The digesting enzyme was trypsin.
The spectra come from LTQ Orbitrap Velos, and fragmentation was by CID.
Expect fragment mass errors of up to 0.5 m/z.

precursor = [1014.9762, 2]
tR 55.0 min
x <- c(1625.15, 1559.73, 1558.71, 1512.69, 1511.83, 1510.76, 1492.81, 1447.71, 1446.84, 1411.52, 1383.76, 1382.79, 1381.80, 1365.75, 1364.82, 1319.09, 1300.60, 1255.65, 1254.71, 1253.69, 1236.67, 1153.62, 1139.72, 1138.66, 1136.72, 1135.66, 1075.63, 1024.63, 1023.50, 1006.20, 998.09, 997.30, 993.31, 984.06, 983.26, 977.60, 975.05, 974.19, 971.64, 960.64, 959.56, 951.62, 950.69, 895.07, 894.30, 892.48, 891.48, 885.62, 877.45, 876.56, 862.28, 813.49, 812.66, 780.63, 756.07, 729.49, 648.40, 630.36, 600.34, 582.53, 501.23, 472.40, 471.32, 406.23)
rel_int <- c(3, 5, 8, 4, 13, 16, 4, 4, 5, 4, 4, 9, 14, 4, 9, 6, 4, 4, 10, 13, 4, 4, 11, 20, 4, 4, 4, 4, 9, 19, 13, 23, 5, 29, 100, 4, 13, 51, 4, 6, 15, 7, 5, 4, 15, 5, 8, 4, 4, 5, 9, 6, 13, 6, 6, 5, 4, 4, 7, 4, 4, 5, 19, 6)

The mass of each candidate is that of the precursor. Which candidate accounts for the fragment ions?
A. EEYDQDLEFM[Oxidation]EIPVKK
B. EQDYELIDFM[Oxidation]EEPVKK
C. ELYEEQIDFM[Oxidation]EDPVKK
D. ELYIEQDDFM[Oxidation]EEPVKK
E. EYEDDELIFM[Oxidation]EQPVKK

D; ELYIEQDDFM[Oxidation]EEPVKK. Tally of matched b and y ions: 8 for A, 13 for B, 8 for C, 20 for D and 6 for E.

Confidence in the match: 99%
Marked peaks: b(3) (406.23); y(4) (471.32); y(4) isotope (472.40); y(5)-H2O (582.53); y(5) (600.34); b(5)-H2O (630.36); b(5) (648.40); y(6) (729.49); y(12) 2+ (756.07); y(13) 2+ (812.66); y(7) (876.56); y(7) isotope (877.45); b(7) (891.48); b(7) isotope (892.48); y(14) 2+ (894.30); y(15) 2+ (950.69); precursor-H2O 2+ (1006.20); y(8) (1023.50); y(8) isotope (1024.63); b(9)-H2O (1135.66); b(9)-H2O isotope (1136.72); y(9) (1138.66); y(9) isotope (1139.72); b(9) (1153.62); y(10)-NH3 (1236.67); y(10) (1253.69); y(10) isotope (1254.71); b(10) (1300.60); y(11) (1381.80); y(11) isotope (1382.79); y(12)-H2O (1492.81); y(12) (1510.76); y(12) isotope (1511.83); b(12) (1558.71); b(12) isotope (1559.73)